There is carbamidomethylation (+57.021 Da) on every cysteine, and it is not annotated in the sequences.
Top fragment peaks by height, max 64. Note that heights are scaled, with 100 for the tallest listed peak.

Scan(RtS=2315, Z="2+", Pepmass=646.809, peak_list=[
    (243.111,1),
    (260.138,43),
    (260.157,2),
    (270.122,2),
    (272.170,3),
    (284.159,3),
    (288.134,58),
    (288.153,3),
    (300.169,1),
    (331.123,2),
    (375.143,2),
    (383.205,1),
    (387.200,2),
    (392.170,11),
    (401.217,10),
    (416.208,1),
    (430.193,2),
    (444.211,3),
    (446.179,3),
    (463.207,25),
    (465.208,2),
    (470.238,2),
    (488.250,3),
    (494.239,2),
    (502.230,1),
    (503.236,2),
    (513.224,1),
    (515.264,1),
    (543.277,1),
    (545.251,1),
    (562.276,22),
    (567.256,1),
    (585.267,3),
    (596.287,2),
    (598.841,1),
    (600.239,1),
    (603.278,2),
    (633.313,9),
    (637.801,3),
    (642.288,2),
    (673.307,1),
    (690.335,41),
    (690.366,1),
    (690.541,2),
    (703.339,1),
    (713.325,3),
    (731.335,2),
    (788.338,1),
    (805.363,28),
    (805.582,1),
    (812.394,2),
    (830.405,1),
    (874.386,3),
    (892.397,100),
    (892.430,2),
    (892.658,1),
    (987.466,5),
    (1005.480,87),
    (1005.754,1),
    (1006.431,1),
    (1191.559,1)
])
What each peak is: 892.397 [y_9+], 1005.480 [y_10+], 288.134 [b_2+], 260.138 [a_2+], 690.335 [y_7+], 805.363 [y_8+], 463.207 [y_4+], 562.276 [y_5+], 392.170 [y_3+], 401.217 [b_3+], 633.313 [y_6+], 987.466 [y_10-H2O+], 874.386 [y_9-H2O+], 488.250 [b_4+], 713.325 [b_7-H2O+], 446.179 [y_4-NH3+], 637.801 [precursor-H2O++], 585.267 [b_5-H2O+], 603.278 [b_5+], 642.288 [b_6-H2O+], 731.335 [b_7+], 270.122 [b_2-H2O+], 470.238 [b_4-H2O+], 596.287 [y_11++], 331.123 [SDGA internal], 375.143 [y_3-NH3+], 387.200 [WLS internal], 812.394 [b_8-H2O+], 494.239 [y_10-H2O++], 703.339 [a_7+], 545.251 [y_5-NH3+], 502.230 [WLSD internal], 300.169 [WL internal], 830.405 [b_8+], 383.205 [b_3-H2O+], 1191.559 [y_11+], 788.338 [y_8-NH3+], 673.307 [y_7-NH3+]
Putative peptide: TWLSDGAVAGCR [confident, 99%]
Mods: only the fixed ones
Chemical formula: C54H85N17O18S
Matched intensity: 93%
Protein: Glucagon receptor (GCGR, P47871)
Neutral mass: 1291.603 Da
Cleavage: one end was not made by the enzyme
Order not shown by the fragments: G10-R12

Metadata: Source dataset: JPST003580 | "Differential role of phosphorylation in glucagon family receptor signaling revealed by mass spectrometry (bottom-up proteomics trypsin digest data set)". This one is from Homo sapiens. Sample conditions: strain: FreeStyle 293-F; material: cells; treatment: glucagon (1-29); dose: 1 µM; time: 10 min. The proteins had been digested by trypsin.